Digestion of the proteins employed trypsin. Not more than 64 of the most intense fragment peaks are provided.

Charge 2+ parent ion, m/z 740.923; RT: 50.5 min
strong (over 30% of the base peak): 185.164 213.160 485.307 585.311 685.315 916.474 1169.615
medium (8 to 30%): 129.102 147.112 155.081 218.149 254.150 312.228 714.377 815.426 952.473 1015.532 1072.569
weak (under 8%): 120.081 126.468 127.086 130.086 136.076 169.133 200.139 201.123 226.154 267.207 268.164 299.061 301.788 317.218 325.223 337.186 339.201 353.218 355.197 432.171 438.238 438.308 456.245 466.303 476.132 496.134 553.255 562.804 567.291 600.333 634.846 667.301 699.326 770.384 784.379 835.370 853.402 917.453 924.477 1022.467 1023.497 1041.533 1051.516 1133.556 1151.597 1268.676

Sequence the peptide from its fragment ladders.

The precursor has m/z 740.923 and charge 2+, which gives a neutral mass of 1479.831 Da.

y series, read from the C-terminus, starting from water plus a proton (19.018):
y1 147.112: +128.094 = K
y2 218.149: +71.037 = A
y3 317.218: +99.069 = V
y5 485.307: +168.089 = maybe A + P; order not shown
y6 600.333: +115.026 = D
y7 714.377: +114.044 = N
y8 815.426: +101.049 = T
y9 916.474: +101.048 = T
y10 1015.532: +99.058 = V
y11 1072.569: +57.037 = G
y12 1169.615: +97.046 = P
y13 1268.676: +99.061 = V
Interval from the last y ion to the full peptide (MH+): 212.16 = maybe L/I + V; order not shown

b ladder as read from the N-terminus, with a proton (1.007) as the base:
b2 213.160: +212.153 = maybe L/I + V; order not shown
b3 312.228: +99.068 = V
b5 466.303: +154.075 = maybe G + P; order not shown

So far the sequence reads [212.153 Da]VPGVTTND[168.089 Da]VAK, with masses in place of the unread parts.

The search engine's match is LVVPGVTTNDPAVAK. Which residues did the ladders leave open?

LV weighs 212.152, for the gap of 212.153.
PA weighs 168.090, for the gap of 168.089.
Whole peptide: calculated 1479.830 Da, measured 1479.831.

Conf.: 0.99
Fragment ions: 147.112 y1 +K | 218.149 y2 +A | 317.218 y3 +V | 485.307 y5 +PA | 600.333 y6 +D | 714.377 y7 +N | 815.426 y8 +T | 916.474 y9 +T | 1015.532 y10 +V | 1072.569 y11 +G | 1169.615 y12 +P | 585.311 y12(2+) | 1268.676 y13 +V | 634.846 y13(2+) | 213.160 b2 +LV | 312.228 b3 +V | 466.303 b5 +PG | 129.102 y1-H2O | 130.086 y1-NH3 | 200.139 y2-H2O | 201.123 y2-NH3 | 1151.597 y12-H2O | 185.164 a2 | 438.308 a5 | 127.086 int. PG-CO | 155.081 int. PG | 254.150 int. VPG | 268.164 int. PAV | 339.201 int. PAVA | 353.218 int. VVPG | 355.197 int. PGVT | 432.171 int. TTND | 456.245 int. PGVTT